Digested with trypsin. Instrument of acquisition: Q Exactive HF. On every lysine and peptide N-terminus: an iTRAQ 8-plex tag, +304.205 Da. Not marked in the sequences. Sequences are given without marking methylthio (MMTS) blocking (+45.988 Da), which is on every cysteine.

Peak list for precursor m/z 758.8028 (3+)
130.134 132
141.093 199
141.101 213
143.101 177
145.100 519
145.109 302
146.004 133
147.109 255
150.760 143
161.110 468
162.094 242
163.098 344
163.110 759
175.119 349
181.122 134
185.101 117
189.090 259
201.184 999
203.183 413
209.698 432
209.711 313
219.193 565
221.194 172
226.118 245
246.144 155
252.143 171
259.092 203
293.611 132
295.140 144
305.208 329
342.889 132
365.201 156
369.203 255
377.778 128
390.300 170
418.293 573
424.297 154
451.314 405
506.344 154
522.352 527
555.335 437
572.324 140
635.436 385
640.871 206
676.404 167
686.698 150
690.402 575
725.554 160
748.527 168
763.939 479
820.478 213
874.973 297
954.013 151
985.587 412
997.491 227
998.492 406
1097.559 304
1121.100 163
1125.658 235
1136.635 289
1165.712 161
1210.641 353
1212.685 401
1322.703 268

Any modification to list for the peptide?
No, there is none to report.

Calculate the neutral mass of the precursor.
Take the m/z, subtract 1.00728, multiply what remains by 3, and you get 2273.387 Da.

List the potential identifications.
ISKGDGGGVFILAK
Reliability: 0.99

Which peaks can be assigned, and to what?
y1 451.314; y2 522.352; y3 635.436; y4 748.527; y9 1165.712; b1 418.293; b5^2 555.335; b8^2 640.871; b9^2 690.402; b10^2 763.939; b11^2 820.478; a1 390.300; cleaved tag 305.208